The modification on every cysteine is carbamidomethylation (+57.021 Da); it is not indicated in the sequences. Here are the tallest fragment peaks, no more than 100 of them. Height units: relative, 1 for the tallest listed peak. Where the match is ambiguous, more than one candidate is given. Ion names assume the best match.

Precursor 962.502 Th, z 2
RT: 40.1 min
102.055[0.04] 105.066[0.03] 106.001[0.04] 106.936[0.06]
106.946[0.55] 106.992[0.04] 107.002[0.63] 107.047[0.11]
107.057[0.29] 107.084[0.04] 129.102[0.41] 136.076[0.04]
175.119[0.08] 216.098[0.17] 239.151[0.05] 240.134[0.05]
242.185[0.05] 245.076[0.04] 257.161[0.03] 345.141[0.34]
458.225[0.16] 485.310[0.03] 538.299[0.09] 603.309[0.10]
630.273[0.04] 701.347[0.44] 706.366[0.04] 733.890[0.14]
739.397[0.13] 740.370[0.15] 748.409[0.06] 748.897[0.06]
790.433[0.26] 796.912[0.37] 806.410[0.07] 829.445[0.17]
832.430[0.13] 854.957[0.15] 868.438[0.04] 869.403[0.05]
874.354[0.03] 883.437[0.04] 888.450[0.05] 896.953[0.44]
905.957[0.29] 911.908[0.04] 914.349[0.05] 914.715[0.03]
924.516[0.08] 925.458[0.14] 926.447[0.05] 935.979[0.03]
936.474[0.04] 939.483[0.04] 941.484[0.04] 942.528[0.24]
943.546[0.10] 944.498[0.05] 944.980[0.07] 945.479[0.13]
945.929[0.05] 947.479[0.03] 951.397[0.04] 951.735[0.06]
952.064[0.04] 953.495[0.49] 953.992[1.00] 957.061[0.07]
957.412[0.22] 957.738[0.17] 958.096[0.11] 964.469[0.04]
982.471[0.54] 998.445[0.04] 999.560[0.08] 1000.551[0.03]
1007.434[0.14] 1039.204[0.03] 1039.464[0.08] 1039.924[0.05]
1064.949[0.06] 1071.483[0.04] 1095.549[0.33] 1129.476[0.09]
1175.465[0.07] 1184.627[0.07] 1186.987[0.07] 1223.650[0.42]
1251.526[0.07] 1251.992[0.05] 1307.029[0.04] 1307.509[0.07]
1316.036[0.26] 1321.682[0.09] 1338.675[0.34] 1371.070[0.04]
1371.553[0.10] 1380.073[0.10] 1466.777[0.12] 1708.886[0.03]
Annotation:
y5: 603.309
y6 +H: 740.370
y8 +GQ: 925.458
y9 +G: 982.471
y10 +L: 1095.549
y11 +K: 1223.650
y12 +D: 1338.675
y13 +K: 1466.777
y13++: 733.890
y14++ +L: 790.433
y15 +E: 1708.886
y15++: 854.957
b2 +SQ: 216.098
b3 +E: 345.141
b4 +L: 458.225
b6 +KD: 701.347
b7 +K: 829.445
b8 +L: 942.528
b11 +GGQ: 1184.627
b12 +H: 1321.682
b13++ +R: 739.397
b14++ +D: 796.912
b15++ +A: 832.430
b16++ +E: 896.953
y9-H2O: 964.469
b8-H2O: 924.516
prec-H2O++: 953.495
prec-NH3++: 953.992
LK internal: 242.185
LKDK internal: 485.310
Imm-E: 102.055
Proposed peptides:
1. SQELKDKLGGQHRDAEL - almost certain, 99%
Elemental formula: C80H134N26O29
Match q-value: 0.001

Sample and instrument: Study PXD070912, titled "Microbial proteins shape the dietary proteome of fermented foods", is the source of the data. Conditions of this sample: material: tempeh; extract: SDS lysate, S-Trap tryptic peptides. The proteins had been digested by trypsin. Spectra from Orbitrap Exploris 480, fragmentation method HCD.